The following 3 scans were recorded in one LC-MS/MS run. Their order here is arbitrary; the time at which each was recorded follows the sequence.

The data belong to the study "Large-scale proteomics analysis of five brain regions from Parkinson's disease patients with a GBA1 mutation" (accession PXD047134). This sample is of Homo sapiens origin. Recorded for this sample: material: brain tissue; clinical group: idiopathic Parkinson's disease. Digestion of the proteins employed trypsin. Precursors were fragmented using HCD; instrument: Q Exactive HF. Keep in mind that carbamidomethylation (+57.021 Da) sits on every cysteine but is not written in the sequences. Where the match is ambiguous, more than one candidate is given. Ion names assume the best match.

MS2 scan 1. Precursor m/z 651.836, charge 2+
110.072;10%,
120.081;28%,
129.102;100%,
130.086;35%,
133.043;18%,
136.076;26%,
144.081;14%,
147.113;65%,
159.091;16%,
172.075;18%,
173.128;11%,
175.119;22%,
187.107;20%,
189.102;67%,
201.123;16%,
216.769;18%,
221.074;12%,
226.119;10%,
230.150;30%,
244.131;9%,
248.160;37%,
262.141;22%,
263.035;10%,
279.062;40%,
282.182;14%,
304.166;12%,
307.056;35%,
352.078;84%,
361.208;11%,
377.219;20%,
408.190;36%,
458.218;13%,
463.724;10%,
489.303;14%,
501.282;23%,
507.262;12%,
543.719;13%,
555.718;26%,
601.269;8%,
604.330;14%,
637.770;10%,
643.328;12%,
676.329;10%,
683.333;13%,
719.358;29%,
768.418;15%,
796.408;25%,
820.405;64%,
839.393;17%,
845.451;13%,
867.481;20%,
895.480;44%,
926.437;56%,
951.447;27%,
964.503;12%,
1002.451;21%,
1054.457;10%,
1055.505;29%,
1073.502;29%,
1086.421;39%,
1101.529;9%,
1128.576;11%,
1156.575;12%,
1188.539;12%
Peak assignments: 147.113 -> y1 +K; 248.160 -> y2 +T; 408.190 -> y3 +C; 507.262 -> y4 +V; 845.451 -> y7 +PQI; 501.282 -> y8^2 +R; 458.218 -> b3 +WDR; 683.333 -> b5 +PQ; 796.408 -> b6 +I; 895.480 -> b7 +V; 1055.505 -> b8 +C; 1156.575 -> b9 +T; 129.102 -> y1-H2O; 130.086 -> y1-NH3; 230.150 -> y2-H2O; 768.418 -> a6; 867.481 -> a7; 643.328 -> prec-NH3^2; 133.043 -> imm. C(cam); 159.091 -> imm. W
Sequences that fit:
  WDRPQIVCTK | 0.99
Recorded at 71.5 min

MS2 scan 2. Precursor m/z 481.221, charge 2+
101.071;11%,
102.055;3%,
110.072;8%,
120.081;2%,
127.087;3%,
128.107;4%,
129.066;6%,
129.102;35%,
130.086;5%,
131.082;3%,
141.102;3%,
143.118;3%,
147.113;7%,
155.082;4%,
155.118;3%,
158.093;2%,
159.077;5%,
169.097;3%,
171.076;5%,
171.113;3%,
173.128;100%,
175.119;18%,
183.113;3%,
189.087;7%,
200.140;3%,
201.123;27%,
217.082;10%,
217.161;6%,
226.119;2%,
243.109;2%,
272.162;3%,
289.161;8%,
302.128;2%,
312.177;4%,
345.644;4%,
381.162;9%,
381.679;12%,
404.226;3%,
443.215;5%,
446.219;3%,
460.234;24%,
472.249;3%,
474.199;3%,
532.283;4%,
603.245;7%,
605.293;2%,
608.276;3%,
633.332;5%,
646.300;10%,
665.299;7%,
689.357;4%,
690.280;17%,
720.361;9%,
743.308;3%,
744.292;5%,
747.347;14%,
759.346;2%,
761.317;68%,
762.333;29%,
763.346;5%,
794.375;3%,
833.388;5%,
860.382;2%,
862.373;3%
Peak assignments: 175.119 -> y1 +R; 312.177 -> y2 +H; 443.215 -> y3 +M; 603.245 -> y4 +C; 302.128 -> y4^2; 690.280 -> y5 +S; 345.644 -> y5^2; 761.317 -> y6 +A; 381.162 -> y6^2; 860.382 -> y7 +V; 201.123 -> b2 +TV; 272.162 -> b3 +A; 158.093 -> y1-NH3; 743.308 -> y6-H2O; 744.292 -> y6-NH3; 183.113 -> b2-H2O; 173.128 -> a2; 131.082 -> internal-AS-CO; 143.118 -> internal-VA-CO; 159.077 -> internal-AS; 171.113 -> internal-VA; 110.072 -> imm. H
Sequences that fit:
  TVASCMHR | 0.99
Recorded at 24.0 min

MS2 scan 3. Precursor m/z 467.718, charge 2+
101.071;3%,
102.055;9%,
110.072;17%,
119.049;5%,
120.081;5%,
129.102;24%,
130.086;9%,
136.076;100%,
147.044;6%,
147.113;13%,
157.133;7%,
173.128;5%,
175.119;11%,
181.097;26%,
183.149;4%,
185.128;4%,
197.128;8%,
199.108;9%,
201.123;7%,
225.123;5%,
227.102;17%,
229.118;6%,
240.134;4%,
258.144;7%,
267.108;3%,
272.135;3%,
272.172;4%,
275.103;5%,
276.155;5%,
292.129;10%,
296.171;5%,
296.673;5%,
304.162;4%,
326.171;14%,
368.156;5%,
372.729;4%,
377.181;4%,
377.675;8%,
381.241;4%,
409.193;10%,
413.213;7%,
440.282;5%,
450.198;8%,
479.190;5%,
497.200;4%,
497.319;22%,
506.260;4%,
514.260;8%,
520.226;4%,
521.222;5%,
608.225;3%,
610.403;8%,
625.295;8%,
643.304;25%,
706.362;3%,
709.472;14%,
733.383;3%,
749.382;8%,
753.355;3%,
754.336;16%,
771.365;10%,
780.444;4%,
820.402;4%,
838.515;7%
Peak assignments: 147.113 -> y1 +K; 276.155 -> y2 +E; 413.213 -> y3 +H; 514.260 -> y4 +T; 643.304 -> y5 +E; 771.365 -> y6 +Q; 292.129 -> b2 +YQ; 129.102 -> y1-H2O; 130.086 -> y1-NH3; 258.144 -> y2-H2O; 625.295 -> y5-H2O; 753.355 -> y6-H2O; 754.336 -> y6-NH3; 377.181 -> y6-H2O^2; 377.675 -> y6-NH3^2; 275.103 -> b2-NH3; 267.108 -> internal-HE; 368.156 -> internal-ETH; 497.200 -> internal-ETHE; 101.071 -> imm. Q; 102.055 -> imm. E; 110.072 -> imm. H; 136.076 -> imm. Y
Sequences that fit:
  YQETHEK | 0.99
Recorded at 41.7 min